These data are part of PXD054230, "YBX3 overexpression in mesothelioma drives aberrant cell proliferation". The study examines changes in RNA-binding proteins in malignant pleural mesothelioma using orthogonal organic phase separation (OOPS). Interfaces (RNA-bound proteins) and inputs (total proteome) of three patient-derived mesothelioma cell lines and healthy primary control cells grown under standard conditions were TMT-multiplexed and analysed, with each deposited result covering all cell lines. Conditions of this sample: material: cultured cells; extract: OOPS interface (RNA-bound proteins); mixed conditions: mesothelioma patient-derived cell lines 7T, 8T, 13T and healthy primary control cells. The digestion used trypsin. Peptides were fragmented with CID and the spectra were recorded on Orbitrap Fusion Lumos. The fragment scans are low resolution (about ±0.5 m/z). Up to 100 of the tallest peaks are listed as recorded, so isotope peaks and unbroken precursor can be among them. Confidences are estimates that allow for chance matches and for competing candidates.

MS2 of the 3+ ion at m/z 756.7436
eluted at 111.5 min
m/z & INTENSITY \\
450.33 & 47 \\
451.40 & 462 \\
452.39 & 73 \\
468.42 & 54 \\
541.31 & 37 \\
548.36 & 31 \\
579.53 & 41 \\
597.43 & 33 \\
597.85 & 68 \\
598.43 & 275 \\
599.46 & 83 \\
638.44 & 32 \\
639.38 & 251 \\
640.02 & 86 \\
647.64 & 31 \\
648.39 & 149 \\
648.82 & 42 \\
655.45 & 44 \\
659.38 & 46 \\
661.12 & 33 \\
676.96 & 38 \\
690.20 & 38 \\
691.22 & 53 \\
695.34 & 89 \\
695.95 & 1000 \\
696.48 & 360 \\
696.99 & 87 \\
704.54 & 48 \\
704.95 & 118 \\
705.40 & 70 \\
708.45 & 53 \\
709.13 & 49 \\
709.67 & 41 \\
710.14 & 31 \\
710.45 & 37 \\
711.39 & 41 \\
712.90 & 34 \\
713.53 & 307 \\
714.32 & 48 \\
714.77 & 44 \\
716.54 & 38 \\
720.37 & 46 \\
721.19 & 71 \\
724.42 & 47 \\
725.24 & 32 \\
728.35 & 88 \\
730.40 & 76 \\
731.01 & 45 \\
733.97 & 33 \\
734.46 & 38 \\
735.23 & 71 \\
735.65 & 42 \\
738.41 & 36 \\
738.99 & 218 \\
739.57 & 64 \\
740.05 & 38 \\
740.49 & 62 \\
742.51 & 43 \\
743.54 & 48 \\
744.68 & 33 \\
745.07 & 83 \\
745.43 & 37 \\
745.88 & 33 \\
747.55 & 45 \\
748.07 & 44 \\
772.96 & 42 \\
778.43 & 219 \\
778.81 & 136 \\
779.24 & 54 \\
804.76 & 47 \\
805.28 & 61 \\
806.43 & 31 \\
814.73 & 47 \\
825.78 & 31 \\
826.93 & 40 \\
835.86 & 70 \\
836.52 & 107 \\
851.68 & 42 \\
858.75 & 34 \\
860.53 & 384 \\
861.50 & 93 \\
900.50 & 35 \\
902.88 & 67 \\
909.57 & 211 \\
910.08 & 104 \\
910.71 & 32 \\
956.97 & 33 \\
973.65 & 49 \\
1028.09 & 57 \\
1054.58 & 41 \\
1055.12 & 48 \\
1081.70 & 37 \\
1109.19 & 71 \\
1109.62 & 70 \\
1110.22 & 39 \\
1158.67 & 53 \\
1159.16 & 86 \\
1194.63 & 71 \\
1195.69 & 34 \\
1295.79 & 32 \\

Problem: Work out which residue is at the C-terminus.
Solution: Lysine (K)

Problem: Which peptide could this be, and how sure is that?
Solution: (+304.21)-YLGPAC(+57.02)DLTLFDFK(+304.21) (0.99)

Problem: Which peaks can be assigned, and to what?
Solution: {"451.40": "y1", "452.39": "y1 isotope", "468.42": "b1", "598.43": "y2", "599.46": "y2 isotope", "638.44": "b3", "639.38": "b9-18^2+", "648.39": "b9^2+", "695.34": "y3-18", "695.95": "b10-18^2+", "704.95": "b10^2+", "713.53": "y3", "778.81": "b11^2+", "860.53": "y4", "861.50": "y4 isotope", "909.57": "b13^2+", "973.65": "y5", "1081.70": "b7", "1194.63": "b8", "1195.69": "b8 isotope", "1295.79": "b9"}

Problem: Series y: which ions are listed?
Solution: y1, y2, y3, y4 and y5.

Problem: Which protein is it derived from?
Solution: Methyl-CpG-binding domain protein 1 (MBD1, Q9UIS9), residues 52 to 65.